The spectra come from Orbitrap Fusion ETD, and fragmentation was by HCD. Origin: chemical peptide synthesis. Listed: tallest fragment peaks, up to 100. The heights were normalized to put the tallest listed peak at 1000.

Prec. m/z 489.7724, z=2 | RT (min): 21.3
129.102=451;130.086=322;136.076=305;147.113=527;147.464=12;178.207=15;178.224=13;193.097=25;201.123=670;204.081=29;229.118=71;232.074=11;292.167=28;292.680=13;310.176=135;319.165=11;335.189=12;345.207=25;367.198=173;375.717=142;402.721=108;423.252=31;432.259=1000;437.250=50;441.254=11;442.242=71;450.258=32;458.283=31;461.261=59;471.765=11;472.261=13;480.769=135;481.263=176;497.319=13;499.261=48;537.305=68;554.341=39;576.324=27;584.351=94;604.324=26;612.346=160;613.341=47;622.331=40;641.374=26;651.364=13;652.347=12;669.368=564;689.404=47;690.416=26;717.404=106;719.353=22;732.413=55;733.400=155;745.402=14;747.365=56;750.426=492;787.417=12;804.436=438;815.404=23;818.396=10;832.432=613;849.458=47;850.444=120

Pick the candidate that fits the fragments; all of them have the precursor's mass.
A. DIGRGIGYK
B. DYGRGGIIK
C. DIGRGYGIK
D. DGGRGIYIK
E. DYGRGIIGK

A, that is, DIGRGIGYK. Matched b and y fragment ions: 14 for A, 4 for B, 10 for C, 5 for D and 3 for E.

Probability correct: 99%
Fragment matches:
  147.11 y1
  310.18 y2
  367.20 y3
  537.31 y5
  750.43 y7
  375.72 y7(2+)
  432.26 y8(2+)
  229.12 b2
  442.24 b4
  499.26 b5
  612.35 b6
  669.37 b7
  335.19 b7(2+)
  832.43 b8
  129.10 y1-18
  130.09 y1-17
  292.17 y2-18
  733.40 y7-17
  651.36 b7-18
  652.35 b7-17
  815.40 b8-17
  201.12 a2
  584.35 a6
  641.37 a7
  804.44 a8
  480.77 precursor-18(2+)
  481.26 precursor-17(2+)
  136.08 imm. Y
  613.34 b6 M+1